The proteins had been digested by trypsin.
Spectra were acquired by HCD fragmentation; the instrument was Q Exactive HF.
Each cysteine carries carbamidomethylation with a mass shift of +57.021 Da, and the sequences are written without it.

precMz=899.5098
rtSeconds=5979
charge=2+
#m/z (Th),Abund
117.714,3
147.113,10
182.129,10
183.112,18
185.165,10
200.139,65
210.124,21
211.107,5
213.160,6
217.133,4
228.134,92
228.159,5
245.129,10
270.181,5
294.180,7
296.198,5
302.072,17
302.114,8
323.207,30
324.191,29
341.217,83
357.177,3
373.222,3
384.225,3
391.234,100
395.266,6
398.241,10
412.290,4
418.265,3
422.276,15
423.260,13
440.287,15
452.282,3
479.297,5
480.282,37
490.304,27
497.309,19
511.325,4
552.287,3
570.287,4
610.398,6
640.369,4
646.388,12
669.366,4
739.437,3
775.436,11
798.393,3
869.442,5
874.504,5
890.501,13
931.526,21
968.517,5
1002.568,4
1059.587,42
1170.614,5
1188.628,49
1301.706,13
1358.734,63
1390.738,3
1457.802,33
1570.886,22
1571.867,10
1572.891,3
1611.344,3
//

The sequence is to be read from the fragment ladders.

Precursor m/z 899.5098 at 2+ works out to 1797.005 Da neutral mass.

y series, C-terminal end first, starting from the mass of water plus a proton (19.018):
y1 147.113: +128.095 = K
y2 294.180: +147.067 = F
y3 391.234: +97.054 = P
y4 490.304: +99.070 = V
y? 646.388: +156.084 = a gap that fits R, or G + V (order open)
y? 775.436: +129.048 = E
y? 874.504: +99.068 = V
y? 931.526: +57.022 = G
y? 1002.568: +71.042 = A
y? 1059.587: +57.019 = G
y? 1188.628: +129.041 = E
y? 1301.706: +113.078 = L/I
y? 1358.734: +57.028 = G
y? 1457.802: +99.068 = V
y? 1570.886: +113.084 = L/I
Remaining mass between the last y ion and MH+: 227.13 = a gap that fits A + R, or L/I + N, or Q + V (order open)

b ladder, starting at 1.007 for a proton, read from the N-terminus:
b2 228.134: +227.127 = a gap that fits A + R, or L/I + N, or Q + V (order open)
b3 341.217: +113.083 = L/I
b4 440.287: +99.070 = V
b5 497.309: +57.022 = G
b6 610.398: +113.089 = L/I
b7 739.437: +129.039 = E

The steps fix {227.127}LVGLEGAGVE{156.084}VPFK, where a mass stands for residues that they leave open. I and L are not distinguished.

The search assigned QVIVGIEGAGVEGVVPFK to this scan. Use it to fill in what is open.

Gap 227.127 -> QV (227.127)
Gap 156.084 -> GV (156.090)
Calculated mass 1797.004 Da; observed 1797.005 Da.

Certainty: confident, 99%
Peak assignments:
147.113 → y1+
185.165 → internal VI-CO
200.139 → a2+
210.124 → b2-H2O+
211.107 → b2-NH3+
213.160 → internal VI
217.133 → internal PF-CO
228.134 → b2+
245.129 → internal PF
270.181 → internal IVG
294.180 → y2+
296.198 → internal VVP
323.207 → b3-H2O+
324.191 → b3-NH3+
341.217 → b3+
357.177 → internal GIEG
373.222 → y3-H2O+
391.234 → y3+
412.290 → a4+
422.276 → b4-H2O+
423.260 → b4-NH3+
440.287 → b4+
479.297 → b5-H2O+
480.282 → b5-NH3+
490.304 → y4+
497.309 → b5+
610.398 → b6+
646.388 → y6+
739.437 → b7+
775.436 → y7+
874.504 → y8+
890.501 → parent-H2O++
931.526 → y9+
1002.568 → y10+
1059.587 → y11+
1170.614 → y12-H2O+
1188.628 → y12+
1301.706 → y13+
1358.734 → y14+
1457.802 → y15+
1570.886 → y16+